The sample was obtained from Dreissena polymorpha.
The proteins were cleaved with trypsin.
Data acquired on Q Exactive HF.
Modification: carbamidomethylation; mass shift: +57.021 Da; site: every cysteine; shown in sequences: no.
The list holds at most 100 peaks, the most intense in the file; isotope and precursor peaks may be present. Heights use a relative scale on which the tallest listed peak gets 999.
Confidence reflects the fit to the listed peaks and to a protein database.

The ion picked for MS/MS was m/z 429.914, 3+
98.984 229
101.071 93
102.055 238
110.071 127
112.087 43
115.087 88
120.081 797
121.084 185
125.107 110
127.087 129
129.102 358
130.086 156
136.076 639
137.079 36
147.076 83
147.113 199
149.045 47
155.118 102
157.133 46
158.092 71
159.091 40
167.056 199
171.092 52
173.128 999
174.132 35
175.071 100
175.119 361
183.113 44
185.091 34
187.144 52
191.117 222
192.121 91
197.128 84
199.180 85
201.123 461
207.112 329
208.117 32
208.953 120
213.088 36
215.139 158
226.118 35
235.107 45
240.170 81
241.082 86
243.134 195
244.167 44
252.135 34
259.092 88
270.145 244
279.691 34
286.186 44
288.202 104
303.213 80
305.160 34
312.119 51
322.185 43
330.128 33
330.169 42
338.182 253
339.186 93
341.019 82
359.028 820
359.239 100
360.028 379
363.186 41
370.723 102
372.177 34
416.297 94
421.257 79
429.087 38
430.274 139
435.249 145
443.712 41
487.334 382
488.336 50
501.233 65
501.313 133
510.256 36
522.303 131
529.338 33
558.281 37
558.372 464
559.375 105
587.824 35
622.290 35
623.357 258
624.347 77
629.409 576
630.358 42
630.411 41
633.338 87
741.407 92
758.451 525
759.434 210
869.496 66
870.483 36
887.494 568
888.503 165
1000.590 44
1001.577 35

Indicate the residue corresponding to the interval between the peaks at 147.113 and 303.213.
It works out to 156.100, which fits arginine (R) (residue mass 156.101).

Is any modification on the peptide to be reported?
No, none to report.

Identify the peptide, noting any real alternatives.
LSSLEEAAALRK
How sure: 0.99

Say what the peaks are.
imm(E) (102.055), imm(R-NH3) (112.087), y1-H2O (129.102), y1-NH3 (130.086), y1 (147.113), a2 (173.128), a2 iso1 (174.132), b2-H2O (183.113), b2 (201.123), b3-H2O (270.145), y5^2+ (279.691), y2-NH3 (286.186), y2 (303.213), int EEA-H2O (312.119), int EEA (330.128), y7-H2O^2+ (370.723), int LEE (372.177), y3 (416.297), y8-H2O^2+ (435.249), y4 (487.334), y4 iso1 (488.336), y5 (558.372), y5 iso1 (559.375), y11^2+ (587.824), y6 (629.409), y6 iso1 (630.411), y7 (758.451), y8 (887.494), y8 iso1 (888.503)

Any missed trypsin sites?
Total missed: 1 (after R11).

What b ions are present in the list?
b2.

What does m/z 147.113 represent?
Peak m/z 147.113 -> y1: the last residue (K), charge 1+.